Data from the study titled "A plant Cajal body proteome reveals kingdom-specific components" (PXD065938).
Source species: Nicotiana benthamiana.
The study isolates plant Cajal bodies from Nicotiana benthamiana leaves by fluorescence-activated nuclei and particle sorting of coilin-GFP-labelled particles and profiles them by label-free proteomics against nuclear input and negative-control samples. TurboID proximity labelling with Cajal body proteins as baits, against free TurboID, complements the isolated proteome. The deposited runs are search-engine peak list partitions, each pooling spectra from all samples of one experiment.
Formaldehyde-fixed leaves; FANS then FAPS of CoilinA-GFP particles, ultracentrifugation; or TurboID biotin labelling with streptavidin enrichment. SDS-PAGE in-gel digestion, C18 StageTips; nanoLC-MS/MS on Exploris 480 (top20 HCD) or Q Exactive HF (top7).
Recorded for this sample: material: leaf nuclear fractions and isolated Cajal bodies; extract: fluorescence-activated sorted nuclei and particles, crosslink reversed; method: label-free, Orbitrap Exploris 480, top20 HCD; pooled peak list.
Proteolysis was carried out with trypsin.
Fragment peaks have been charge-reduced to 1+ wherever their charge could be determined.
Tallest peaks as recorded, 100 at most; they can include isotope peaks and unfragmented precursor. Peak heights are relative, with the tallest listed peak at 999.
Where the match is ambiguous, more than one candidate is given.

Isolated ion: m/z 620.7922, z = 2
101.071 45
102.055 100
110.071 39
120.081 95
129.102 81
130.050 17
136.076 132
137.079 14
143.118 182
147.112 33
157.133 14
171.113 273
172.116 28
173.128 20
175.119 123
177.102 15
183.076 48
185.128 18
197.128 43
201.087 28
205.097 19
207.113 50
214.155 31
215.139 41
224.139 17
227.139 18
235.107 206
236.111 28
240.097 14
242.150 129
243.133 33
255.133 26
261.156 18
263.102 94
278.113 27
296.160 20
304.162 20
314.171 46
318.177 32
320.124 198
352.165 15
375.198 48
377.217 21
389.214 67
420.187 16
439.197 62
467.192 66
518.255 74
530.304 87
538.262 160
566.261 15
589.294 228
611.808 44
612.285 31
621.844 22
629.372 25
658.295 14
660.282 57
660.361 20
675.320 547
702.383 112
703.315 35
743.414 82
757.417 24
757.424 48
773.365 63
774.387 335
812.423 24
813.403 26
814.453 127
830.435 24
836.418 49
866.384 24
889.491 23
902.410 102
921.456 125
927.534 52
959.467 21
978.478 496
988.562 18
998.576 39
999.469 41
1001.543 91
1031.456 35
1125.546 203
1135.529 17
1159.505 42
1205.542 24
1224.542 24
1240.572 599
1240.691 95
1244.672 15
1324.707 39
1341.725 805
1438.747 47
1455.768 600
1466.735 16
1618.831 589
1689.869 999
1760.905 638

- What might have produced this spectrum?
  DFGFVHYAER, probability 99%

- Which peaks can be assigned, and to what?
  prec: 1240.572
y5: 675.320
y8: 978.478
y6: 774.387
a2: 235.107
y9: 1125.546
b3: 320.124
y4: 538.262
imm. Y: 136.076
y7: 921.456
y1: 175.119
imm. E: 102.055
imm. F: 120.081
b2: 263.102
b4: 467.192
a4: 439.197
y3: 375.198
imm. H: 110.071
b6: 703.315
a2 M+1: 236.111
b7: 866.384
y2: 304.162
b6++: 352.165
b5: 566.261
imm. Y M+1: 137.079
y5-NH3: 658.295

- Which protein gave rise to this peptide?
  Heterogeneous nuclear ribonucleoprotein Q isoform X1 (LOC104212373, A0A1U7UV39, Nicotiana sylvestris), residues 316 to 325; it is shared, with other genes numbering 1.

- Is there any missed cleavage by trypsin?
  No site was missed.

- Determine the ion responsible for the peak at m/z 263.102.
  m/z 263.102 is due to b2, that is, the first 2 residues (DF), charge 1+.

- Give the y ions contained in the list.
  y1, y2, y3, y4, y5, y6, y7, y8 and y9.